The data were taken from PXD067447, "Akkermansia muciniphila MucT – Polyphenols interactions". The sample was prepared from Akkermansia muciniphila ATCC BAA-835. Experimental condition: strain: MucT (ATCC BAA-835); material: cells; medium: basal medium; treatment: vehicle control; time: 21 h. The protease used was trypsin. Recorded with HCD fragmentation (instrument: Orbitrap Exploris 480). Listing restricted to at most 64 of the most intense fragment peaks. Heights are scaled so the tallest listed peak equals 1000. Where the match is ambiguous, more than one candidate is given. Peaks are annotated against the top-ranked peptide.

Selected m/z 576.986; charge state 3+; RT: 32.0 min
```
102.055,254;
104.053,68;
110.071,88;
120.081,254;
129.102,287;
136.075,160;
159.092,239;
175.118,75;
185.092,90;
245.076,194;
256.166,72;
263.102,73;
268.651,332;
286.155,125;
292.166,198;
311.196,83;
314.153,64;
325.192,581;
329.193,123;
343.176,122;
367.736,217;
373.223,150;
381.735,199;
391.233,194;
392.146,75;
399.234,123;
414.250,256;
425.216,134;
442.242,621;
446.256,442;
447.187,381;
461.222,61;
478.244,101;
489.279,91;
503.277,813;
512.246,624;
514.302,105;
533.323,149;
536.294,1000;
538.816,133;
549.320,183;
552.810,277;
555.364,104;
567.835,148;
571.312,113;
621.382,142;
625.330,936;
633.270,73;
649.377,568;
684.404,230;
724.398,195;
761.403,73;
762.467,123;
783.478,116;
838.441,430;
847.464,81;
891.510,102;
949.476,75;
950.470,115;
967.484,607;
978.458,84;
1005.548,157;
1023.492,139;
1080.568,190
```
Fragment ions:
| m/z | ion |
|---|---|
| 102.055 | Imm-E |
| 110.071 | Imm-H |
| 136.075 | Imm-Y |
| 175.118 | y1 |
| 268.651 | b4++ |
| 325.192 | b5++ |
| 373.223 | b6-NH3++ |
| 381.735 | b6++ |
| 399.234 | b3 |
| 425.216 | y3 |
| 446.256 | b7++ |
| 503.277 | b8++ |
| 512.246 | y4 |
| 536.294 | b4 |
| 552.810 | b9++ |
| 571.312 | precursor-NH3+++ |
| 621.382 | a5 |
| 625.330 | y5 |
| 649.377 | b5 |
| 724.398 | y6 |
| 762.467 | b6 |
| 838.441 | y7 |
| 891.510 | b7 |
| 949.476 | y8-H2O |
| 967.484 | y8 |
| 1005.548 | b8 |
| 1080.568 | y9 |
Best hit: RLEHLIENVLSYSR, near certain
Formula: C76H125N23O23 | Calculated monoisotopic mass: 1727.9319 Da | Share of listed intensity explained: 61% | Cleavages seen: 10 of 13 | From protein: histidine kinase (Amuc_1727, B2UMI9) | Location: 368-381 | Protein's organism: Akkermansia muciniphila | Order taken from the database: R1-E3, Y12-S13
Looks chimeric with: GFTYELLPGR, charge 2, m/z 576.81; its peaks: y3 329.193, y5 555.364, y6 684.404, y7 847.464